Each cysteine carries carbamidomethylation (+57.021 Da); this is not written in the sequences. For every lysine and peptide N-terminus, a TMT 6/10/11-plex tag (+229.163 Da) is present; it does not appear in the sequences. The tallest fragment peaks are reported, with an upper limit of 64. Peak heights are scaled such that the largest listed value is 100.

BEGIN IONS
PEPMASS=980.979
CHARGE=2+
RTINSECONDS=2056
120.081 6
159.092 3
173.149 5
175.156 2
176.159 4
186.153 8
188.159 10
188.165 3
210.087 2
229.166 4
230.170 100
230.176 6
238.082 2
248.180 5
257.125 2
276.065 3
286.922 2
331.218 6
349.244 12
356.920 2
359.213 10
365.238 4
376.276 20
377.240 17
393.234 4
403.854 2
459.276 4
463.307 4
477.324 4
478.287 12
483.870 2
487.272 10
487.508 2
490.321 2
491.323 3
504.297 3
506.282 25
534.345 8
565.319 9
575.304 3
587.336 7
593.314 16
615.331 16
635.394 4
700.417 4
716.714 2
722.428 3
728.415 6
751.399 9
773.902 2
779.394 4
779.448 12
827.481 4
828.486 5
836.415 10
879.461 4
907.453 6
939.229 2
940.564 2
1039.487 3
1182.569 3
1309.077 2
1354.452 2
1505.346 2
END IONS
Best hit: FESWGACDGSTGTK, 0.99
Theoretical neutral mass: 1959.9402 Da | Bond coverage: 12 of 13 | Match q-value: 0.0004 | Residues whose order the peaks leave open: C7-D8
Identified fragments:
m/z 120.081: imm(F)
m/z 159.092: imm(W)
m/z 230.170: tag ion
m/z 349.244: a_1+
m/z 376.276: y_1+
m/z 377.240: b_1+
m/z 477.324: y_2+
m/z 478.287: a_2+
m/z 506.282: b_2+
m/z 534.345: y_3+
m/z 565.319: a_3+
m/z 575.304: b_3-H2O+
m/z 593.314: b_3+
m/z 635.394: y_4+
m/z 722.428: y_5+
m/z 751.399: a_4+
m/z 779.394: b_4+
m/z 779.448: y_6+
m/z 836.415: b_5+
m/z 879.461: a_6+
m/z 907.453: b_6+
m/z 1182.569: y_10+

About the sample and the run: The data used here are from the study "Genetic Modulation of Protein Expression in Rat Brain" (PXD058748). Organism of origin: Rattus norvegicus. The sample: material: whole brain. Peptides were generated by digestion with trypsin. Precursors were fragmented using HCD; instrument: Orbitrap Fusion.